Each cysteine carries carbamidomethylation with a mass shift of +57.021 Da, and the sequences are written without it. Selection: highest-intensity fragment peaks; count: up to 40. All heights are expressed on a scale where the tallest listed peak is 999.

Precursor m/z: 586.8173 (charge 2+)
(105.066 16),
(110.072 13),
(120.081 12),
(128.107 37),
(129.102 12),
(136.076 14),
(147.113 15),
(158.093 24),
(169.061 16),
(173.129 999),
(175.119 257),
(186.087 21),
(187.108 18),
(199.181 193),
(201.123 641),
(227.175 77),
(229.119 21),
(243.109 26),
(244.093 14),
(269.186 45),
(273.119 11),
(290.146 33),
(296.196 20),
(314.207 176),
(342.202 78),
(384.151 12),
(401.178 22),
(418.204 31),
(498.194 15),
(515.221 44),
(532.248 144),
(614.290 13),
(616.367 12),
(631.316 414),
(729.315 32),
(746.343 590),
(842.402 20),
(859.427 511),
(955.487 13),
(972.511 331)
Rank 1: SIILDVNQDR
Certainty: 0.99
PTMs: none; Calculated monoisotopic mass: 1171.6197 Da; Share of listed intensity explained: 95%; Backbone bonds with an ion: 8 of 9; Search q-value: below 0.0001; Organism: Homo sapiens; Measured neutral mass: 1171.620 Da; Cleavage: one end was not made by the enzyme; Order not shown by the fragments: S1-I2
Peak assignments:
(105.066 16) unknown,
(110.072 13) unknown,
(120.081 12) unknown,
(128.107 37) unknown,
(129.102 12) unknown,
(136.076 14) unknown,
(147.113 15) unknown,
(158.093 24) y_1-NH3,
(169.061 16) unknown,
(173.129 999) a_2,
(175.119 257) y_1,
(186.087 21) unknown,
(187.108 18) unknown,
(199.181 193) II-CO internal,
(201.123 641) b_2,
(227.175 77) II internal,
(229.119 21) LD internal,
(243.109 26) NQ internal,
(244.093 14) QD internal,
(269.186 45) unknown,
(273.119 11) y_2-NH3,
(290.146 33) y_2,
(296.196 20) b_3-H2O,
(314.207 176) b_3,
(342.202 78) ILD internal,
(384.151 12) unknown,
(401.178 22) y_3-NH3,
(418.204 31) y_3,
(498.194 15) unknown,
(515.221 44) y_4-NH3,
(532.248 144) y_4,
(614.290 13) y_5-NH3,
(616.367 12) unknown,
(631.316 414) y_5,
(729.315 32) y_6-NH3,
(746.343 590) y_6,
(842.402 20) y_7-NH3,
(859.427 511) y_7,
(955.487 13) y_8-NH3,
(972.511 331) y_8

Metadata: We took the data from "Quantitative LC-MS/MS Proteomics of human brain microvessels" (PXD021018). Sample from Homo sapiens. Sample details: material: brain microvessels; extract: tryptic peptides (FASP). The proteins were cleaved with trypsin. MS/MS on Q Exactive HF, fragmentation by HCD.